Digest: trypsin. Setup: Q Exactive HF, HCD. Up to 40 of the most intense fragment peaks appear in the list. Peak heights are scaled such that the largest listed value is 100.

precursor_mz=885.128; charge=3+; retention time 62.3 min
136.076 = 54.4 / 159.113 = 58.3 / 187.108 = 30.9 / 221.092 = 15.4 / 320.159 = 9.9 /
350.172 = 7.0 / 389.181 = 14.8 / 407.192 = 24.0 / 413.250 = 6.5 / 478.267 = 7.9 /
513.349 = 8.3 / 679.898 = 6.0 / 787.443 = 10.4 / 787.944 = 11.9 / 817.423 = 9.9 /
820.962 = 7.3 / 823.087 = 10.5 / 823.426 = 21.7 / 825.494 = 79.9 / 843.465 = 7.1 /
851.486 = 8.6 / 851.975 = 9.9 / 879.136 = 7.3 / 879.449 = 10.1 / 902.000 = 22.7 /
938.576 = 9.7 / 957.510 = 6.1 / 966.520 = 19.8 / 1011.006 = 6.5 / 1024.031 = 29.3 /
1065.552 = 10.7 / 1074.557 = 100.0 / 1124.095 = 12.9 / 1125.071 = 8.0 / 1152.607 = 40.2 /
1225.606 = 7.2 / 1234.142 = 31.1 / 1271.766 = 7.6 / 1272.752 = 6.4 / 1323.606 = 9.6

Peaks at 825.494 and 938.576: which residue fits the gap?
For a gap of 113.082, the match is leucine or isoleucine (L/I), with residue mass 113.084.

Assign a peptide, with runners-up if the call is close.
  SVYGVTDETQSQSPVHIPSQPIRK [0.99]

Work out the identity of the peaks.
* 136.076 = imm. Y
* 159.113 = a2
* 187.108 = b2
* 221.092 = internal YG
* 320.159 = internal VYG
* 350.172 = b3
* 389.181 = b4-H2O
* 407.192 = b4
* 413.250 = y7 2+
* 513.349 = y4
* 679.898 = y12 2+
* 787.443 = y14 2+
* 787.944 = y14 2+ isotope
* 823.087 = y22 3+
* 823.426 = y22 3+ isotope
* 825.494 = y7
* 851.486 = y15 2+
* 879.136 = precursor-H2O 3+
* 879.449 = precursor-NH3 3+
* 902.000 = y16 2+
* 938.576 = y8
* 957.510 = y17-H2O 2+
* 966.520 = y17 2+
* 1024.031 = y18 2+
* 1065.552 = y19-H2O 2+
* 1074.557 = y19 2+
* 1124.095 = y20 2+
* 1152.607 = y21 2+
* 1225.606 = y22-NH3 2+
* 1234.142 = y22 2+
* 1271.766 = y11